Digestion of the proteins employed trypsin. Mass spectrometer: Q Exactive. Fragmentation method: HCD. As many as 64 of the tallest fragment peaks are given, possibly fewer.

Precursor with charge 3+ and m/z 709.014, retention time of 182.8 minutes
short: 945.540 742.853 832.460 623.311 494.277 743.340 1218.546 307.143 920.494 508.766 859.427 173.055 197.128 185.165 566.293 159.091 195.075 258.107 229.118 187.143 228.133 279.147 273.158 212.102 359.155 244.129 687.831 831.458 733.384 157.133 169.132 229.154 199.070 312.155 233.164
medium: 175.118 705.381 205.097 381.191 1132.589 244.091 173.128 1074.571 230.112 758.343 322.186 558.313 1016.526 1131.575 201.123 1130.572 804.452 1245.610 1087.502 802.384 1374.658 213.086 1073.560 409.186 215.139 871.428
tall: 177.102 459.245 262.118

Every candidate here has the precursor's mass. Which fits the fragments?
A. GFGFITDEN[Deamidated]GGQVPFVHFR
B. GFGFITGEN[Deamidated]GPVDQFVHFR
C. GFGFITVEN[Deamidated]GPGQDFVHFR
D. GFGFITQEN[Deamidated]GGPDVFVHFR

Choose D, GFGFITQEN[Deamidated]GGPDVFVHFR. How many b and y ions match? 10 for A, 10 for B, 10 for C and 17 for D.

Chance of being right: 0.98
Identified fragments: 177.10 [a2], 459.25 [y3], 262.12 [b3], 175.12 [y1], 705.38 [y5], 205.10 [b2], 381.19 [a4], 230.11 [internal TQ], 322.19 [y2], 558.31 [y4], 1016.53 [y8], 1131.58 [y10 isotope], 1130.57 [y10], 804.45 [y6], 1245.61 [y11], 802.38 [y14++], 213.09 [internal PD], 1073.56 [y9], 409.19 [b4], 215.14 [internal IT], 742.85 [y13-H2O++], 623.31 [b6], 743.34 [y13-NH3++], 508.77 [y8++], 173.06 [internal N[Deamidated]G], 197.13 [internal IT-H2O], 258.11 [internal QE], 187.14 [internal IT-CO], 212.10 [internal GGP], 359.16 [internal TQE], 687.83 [y12++], 312.16 [internal PDV]